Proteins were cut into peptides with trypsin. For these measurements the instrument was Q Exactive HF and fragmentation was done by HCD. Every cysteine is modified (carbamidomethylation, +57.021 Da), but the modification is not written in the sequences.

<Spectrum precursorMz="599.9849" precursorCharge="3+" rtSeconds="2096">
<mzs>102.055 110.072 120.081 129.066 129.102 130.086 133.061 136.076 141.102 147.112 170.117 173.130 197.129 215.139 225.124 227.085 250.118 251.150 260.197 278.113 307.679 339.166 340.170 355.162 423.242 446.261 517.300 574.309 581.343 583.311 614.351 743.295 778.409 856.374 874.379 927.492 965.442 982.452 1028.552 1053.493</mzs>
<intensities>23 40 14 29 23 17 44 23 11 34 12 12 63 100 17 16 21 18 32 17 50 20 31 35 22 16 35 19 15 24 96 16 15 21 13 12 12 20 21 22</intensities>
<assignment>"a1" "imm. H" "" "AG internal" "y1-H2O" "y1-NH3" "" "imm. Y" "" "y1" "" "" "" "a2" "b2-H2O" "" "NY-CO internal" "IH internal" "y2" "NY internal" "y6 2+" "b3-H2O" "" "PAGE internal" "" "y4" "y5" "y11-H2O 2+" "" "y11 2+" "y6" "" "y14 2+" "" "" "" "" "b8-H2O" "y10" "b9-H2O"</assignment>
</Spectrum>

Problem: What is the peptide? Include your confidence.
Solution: {"EINYIHTEALPAGELK": 0.99}